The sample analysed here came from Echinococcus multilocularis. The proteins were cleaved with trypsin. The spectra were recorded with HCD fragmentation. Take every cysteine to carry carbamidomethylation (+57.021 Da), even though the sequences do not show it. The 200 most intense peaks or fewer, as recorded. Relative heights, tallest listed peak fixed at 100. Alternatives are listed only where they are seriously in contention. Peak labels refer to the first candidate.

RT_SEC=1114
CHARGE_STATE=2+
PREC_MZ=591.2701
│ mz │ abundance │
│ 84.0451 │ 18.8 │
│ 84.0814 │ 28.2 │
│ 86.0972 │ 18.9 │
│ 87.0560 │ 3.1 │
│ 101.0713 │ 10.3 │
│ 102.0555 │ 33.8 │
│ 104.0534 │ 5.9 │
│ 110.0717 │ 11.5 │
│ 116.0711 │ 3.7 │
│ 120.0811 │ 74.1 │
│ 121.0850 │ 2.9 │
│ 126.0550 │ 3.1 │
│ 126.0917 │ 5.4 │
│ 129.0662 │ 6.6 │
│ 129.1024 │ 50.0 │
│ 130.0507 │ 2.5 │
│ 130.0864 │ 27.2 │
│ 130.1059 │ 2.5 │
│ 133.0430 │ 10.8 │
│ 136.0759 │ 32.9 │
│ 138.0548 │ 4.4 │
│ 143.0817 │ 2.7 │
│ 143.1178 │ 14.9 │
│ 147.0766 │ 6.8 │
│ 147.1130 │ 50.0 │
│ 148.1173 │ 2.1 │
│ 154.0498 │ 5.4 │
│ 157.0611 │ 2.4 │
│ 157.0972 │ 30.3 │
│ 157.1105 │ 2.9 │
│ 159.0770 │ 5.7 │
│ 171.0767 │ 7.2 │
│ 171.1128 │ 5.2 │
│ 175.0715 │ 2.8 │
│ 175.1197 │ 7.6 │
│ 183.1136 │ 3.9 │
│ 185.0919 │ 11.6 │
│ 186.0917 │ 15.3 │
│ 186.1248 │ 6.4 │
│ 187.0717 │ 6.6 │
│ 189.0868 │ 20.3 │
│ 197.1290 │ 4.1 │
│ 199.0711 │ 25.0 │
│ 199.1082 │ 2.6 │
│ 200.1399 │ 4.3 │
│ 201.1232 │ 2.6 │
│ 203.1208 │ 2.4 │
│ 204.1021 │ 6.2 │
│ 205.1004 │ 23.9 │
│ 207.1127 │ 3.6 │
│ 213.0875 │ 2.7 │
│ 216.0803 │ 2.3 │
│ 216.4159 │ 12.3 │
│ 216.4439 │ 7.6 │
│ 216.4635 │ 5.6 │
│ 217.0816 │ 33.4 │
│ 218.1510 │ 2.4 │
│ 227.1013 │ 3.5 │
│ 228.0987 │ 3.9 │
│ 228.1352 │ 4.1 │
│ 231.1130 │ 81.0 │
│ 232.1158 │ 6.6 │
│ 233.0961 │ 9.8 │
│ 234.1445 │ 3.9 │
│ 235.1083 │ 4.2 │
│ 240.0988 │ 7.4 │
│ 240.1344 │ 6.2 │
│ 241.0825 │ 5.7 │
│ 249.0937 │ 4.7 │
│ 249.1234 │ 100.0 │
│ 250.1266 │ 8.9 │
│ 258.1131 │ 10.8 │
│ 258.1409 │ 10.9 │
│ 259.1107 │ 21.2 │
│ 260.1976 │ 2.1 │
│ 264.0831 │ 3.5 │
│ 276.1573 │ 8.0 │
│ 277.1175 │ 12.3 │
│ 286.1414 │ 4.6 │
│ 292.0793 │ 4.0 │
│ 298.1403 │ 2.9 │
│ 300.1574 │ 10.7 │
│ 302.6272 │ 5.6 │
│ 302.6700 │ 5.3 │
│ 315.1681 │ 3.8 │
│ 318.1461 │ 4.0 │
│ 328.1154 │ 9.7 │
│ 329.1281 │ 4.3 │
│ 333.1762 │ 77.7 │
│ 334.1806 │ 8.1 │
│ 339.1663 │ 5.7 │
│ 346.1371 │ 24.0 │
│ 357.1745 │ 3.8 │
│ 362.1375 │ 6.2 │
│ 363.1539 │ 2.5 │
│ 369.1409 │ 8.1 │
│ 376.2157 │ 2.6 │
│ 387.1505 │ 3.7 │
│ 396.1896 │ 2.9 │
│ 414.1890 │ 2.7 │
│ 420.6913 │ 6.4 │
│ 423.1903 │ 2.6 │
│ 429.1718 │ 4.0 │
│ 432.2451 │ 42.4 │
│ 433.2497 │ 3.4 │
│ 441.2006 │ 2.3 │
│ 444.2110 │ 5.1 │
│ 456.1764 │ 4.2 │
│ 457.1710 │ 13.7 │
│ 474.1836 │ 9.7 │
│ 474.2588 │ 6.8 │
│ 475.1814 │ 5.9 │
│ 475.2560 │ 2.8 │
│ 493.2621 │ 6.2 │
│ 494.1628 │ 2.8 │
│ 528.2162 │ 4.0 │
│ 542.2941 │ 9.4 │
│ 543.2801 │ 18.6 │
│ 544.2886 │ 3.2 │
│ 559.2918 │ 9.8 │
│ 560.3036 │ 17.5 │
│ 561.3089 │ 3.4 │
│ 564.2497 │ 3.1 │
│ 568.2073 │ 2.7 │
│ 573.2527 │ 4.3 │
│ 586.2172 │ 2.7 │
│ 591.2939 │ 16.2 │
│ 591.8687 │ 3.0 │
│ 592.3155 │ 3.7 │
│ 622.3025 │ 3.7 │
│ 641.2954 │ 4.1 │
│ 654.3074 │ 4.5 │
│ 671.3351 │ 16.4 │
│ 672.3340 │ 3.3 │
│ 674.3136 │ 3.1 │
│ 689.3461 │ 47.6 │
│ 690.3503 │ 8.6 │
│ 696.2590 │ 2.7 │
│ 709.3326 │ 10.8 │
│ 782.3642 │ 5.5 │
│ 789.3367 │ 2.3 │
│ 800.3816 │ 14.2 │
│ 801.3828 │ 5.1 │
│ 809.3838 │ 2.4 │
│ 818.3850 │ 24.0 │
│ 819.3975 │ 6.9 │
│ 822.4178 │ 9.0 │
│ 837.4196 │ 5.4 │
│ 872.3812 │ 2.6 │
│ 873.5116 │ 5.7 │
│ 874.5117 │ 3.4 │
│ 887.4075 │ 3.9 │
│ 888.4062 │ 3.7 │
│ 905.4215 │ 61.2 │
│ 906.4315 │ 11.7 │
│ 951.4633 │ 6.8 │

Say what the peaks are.
147.1130 → y1
276.1573 → y2
333.1762 → y3
432.2451 → y4
560.3036 → y5
689.3461 → y6
818.3850 → y7
905.4215 → y8
277.1175 → b2
129.1024 → y1-H2O
130.0864 → y1-NH3
315.1681 → y3-H2O
542.2941 → y5-H2O
543.2801 → y5-NH3
671.3351 → y6-H2O
800.3816 → y7-H2O
887.4075 → y8-H2O
444.2110 → y8-H2O(2+)
259.1107 → b2-H2O
346.1371 → b3-H2O
102.0555 → a1
249.1234 → a2
157.0972 → internal VG
159.0770 → internal GE-CO
187.0717 → internal GE
189.0868 → internal SE-CO
199.0711 → internal SE-H2O
200.1399 → internal QV-CO
207.1127 → internal FS-CO
217.0816 → internal SE
228.1352 → internal QV
235.1083 → internal FS
286.1414 → internal VGE
339.1663 → internal EQV-H2O
357.1745 → internal EQV
369.1409 → internal EEQ-H2O
387.1505 → internal EEQ
474.1836 → internal SEEQ
84.0451 → imm E-H2O
84.0814 → imm K-NH3
101.0713 → imm Q
120.0811 → imm F
121.0850 → imm F+i
130.1059 → y1-H2O+i
148.1173 → y1+i
250.1266 → a2+i
334.1806 → y3+i
433.2497 → y4+i
544.2886 → y5-NH3+i
561.3089 → y5+i
672.3340 → y6-H2O+i
690.3503 → y6+i
801.3828 → y7-H2O+i
888.4062 → y8-H2O+i
906.4315 → y8+i

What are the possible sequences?
EFSEEQVGEK
Confidence: 0.99

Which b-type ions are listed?
b2.

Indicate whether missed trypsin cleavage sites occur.
Missed cleavages: none.

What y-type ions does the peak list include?
y1, y2, y3, y4, y5, y6, y7 and y8.

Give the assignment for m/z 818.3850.
m/z 818.3850 corresponds to y7, i.e. the last 7 residues (EEQVGEK), charge 1+.